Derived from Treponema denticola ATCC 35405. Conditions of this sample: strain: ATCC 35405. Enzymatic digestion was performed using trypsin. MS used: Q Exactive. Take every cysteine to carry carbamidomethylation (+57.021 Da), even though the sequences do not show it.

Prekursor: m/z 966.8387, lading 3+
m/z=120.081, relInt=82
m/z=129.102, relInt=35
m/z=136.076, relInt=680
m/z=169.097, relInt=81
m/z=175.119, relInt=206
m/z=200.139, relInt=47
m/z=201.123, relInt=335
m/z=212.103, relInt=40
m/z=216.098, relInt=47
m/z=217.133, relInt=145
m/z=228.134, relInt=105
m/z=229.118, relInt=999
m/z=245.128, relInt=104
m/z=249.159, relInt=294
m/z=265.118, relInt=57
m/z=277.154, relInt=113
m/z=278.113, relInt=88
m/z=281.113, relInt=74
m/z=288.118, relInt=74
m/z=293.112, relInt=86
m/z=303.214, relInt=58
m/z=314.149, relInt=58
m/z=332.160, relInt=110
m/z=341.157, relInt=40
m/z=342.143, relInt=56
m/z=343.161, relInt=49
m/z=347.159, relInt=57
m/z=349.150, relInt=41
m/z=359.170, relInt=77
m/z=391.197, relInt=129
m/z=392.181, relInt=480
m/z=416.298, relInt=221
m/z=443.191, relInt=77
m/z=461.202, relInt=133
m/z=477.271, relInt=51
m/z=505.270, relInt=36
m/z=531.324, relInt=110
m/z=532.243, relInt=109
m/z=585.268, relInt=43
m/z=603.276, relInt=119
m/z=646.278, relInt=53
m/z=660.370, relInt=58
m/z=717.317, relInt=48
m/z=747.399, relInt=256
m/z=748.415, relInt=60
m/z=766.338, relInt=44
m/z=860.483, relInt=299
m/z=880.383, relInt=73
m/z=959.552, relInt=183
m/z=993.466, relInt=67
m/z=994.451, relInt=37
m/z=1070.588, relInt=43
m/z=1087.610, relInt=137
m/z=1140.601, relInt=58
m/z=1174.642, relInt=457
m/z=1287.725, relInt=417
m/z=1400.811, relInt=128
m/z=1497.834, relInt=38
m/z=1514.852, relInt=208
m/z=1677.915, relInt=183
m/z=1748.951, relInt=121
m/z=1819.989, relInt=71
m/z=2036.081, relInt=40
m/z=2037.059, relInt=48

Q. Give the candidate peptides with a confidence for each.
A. VEYINPFSEAAYNILSQVLSEDIKR
Confidence: 99%

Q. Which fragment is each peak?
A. 120.08 (F immonium) | 136.08 (Y immonium) | 175.12 (y1) | 200.14 (y3-17(2+)) | 201.12 (a2) | 212.10 (NP internal) | 216.10 (SQ internal) | 217.13 (PF-28 internal) | 228.13 (IN internal) | 229.12 (b2) | 245.13 (PF internal) | 249.16 (YI-28 internal) | 265.12 (EY-28 internal) | 277.15 (YI internal) | 278.11 (YN internal) | 288.12 (SEA internal) | 293.11 (EY internal) | 303.21 (y2) | 314.15 (PFS-18 internal) | 332.16 (PFS internal) | 349.15 (AYN internal) | 359.17 (NPF internal) | 391.20 (YIN internal) | 392.18 (b3) | 416.30 (y3) | 461.20 (PFSE internal) | 477.27 (a4) | 505.27 (b4) | 531.32 (y4) | 532.24 (PFSEA internal) | 603.28 (PFSEAA internal) | 660.37 (y5) | 747.40 (y6) | 860.48 (y7) | 959.55 (y8) | 1070.59 (y9-17) | 1087.61 (y9) | 1140.60 (y20(2+)) | 1174.64 (y10) | 1287.73 (y11) | 1400.81 (y12) | 1497.83 (y13-17) | 1514.85 (y13) | 1677.92 (y14) | 1748.95 (y15) | 1819.99 (y16) | 2036.08 (y18)